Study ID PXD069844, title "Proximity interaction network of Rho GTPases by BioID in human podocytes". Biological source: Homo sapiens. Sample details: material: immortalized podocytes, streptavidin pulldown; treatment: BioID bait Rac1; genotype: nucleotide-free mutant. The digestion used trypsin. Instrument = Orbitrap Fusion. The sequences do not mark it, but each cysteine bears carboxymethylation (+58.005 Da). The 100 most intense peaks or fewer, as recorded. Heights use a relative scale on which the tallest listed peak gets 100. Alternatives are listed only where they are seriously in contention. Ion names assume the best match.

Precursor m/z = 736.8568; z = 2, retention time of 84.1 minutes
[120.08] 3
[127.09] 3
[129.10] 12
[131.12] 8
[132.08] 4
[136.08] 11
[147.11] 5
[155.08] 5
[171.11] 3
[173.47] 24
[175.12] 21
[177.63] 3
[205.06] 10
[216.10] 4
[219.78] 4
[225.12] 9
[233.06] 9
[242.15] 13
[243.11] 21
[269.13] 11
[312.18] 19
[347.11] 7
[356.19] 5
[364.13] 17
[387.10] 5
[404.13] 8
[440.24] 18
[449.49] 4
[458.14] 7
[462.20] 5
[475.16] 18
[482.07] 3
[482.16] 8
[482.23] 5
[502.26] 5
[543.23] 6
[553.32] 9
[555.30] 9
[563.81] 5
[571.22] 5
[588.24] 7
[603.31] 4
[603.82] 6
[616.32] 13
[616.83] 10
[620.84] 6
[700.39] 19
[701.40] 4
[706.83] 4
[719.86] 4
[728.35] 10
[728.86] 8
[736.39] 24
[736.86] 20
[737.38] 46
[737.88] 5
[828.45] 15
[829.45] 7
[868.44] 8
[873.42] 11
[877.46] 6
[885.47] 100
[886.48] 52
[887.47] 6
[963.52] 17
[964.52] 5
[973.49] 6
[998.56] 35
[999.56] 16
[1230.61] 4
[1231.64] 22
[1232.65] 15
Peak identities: 175.12 [y1] | 312.18 [y2] | 440.24 [y3] | 553.32 [y4] | 700.39 [y5] | 828.45 [y6] | 885.47 [y7] | 998.56 [y8] | 563.81 [y9(2+)] | 620.84 [y10(2+)] | 233.06 [b2] | 347.11 [b3] | 475.16 [b4] | 588.24 [b5] | 868.44 [y7-NH3] | 555.30 [y9-NH3(2+)] | 458.14 [b4-NH3] | 571.22 [b5-NH3] | 205.06 [a2] | 728.35 [precursor-NH3(2+)] | 736.86 [precursor(2+)] | 171.11 [int LG] | 242.15 [int QL] | 243.11 [int NQ] | 356.19 [int NQL] | 404.13 [int CNQ] | 120.08 [imm(F)] | 701.40 [y5 M+1] | 728.86 [precursor-NH3(2+) M+1] | 829.45 [y6 M+1] | 886.48 [y7 M+1] | 887.47 [y7 M+2] | 999.56 [y8 M+1]
Peptide call: ACNQLGQFLQHR (99%)
Modifications: only the fixed ones | Error: +0.0 ppm | Bond coverage: 10 of 11 | Order not fixed by the main ion series: A1-C2